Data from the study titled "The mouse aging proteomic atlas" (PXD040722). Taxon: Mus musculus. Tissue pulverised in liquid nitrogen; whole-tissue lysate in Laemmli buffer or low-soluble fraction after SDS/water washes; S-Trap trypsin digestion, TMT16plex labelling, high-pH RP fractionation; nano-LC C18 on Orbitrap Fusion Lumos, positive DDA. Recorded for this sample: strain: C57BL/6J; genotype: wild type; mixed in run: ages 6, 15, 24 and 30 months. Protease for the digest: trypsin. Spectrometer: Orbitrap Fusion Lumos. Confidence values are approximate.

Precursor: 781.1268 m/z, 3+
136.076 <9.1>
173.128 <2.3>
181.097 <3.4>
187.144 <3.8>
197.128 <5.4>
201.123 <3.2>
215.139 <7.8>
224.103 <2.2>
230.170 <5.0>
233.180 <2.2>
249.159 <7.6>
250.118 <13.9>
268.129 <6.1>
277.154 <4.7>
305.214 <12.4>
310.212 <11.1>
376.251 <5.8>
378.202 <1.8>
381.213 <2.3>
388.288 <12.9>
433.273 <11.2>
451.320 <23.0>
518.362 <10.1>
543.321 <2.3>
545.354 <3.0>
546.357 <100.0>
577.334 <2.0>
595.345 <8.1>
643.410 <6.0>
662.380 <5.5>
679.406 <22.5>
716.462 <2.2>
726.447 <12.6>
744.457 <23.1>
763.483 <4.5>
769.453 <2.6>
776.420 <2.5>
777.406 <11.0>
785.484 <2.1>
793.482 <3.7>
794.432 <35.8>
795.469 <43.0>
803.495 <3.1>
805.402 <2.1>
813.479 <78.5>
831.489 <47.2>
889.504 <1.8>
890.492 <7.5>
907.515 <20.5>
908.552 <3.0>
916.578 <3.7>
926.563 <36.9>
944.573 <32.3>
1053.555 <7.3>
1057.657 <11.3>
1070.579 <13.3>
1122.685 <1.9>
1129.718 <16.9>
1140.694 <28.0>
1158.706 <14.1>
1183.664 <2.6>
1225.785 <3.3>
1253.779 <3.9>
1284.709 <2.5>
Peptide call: (tmtpro)-AGLPTSLLTLYLDNNK(tmtpro) (prob. 99%)
Modifications: a TMTpro tag on the N-terminus and a TMTpro tag on K16; Cleavages seen: 14 of 15; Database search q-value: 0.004; Protein: Lumican (Lum, P51885); Species: Mus musculus
Ion assignments:
  451.320 y1
  679.406 y3
  794.432 y4
  907.515 y5
  1070.579 y6
  1183.664 y7
  1284.709 y8
  376.251 b1
  433.273 b2
  546.357 b3
  643.410 b4
  744.457 b5
  831.489 b6
  944.573 b7
  1057.657 b8
  1158.706 b9
  662.380 y3-NH3
  776.420 y4-H2O
  777.406 y4-NH3
  889.504 y5-H2O
  890.492 y5-NH3
  1053.555 y6-NH3
  726.447 b5-H2O
  813.479 b6-H2O
  926.563 b7-H2O
  1140.694 b9-H2O
  1253.779 b10-H2O
  518.362 a3
  716.462 a5
  803.495 a6
  916.578 a7
  173.128 int. SL-CO
  187.144 int. LT-CO
  197.128 int. LT-H2O
  201.123 int. SL
  215.139 int. LT
  249.159 int. LY-CO
  277.154 int. LY
  378.202 int. TLY
  136.076 imm. Y
  305.214 tag ion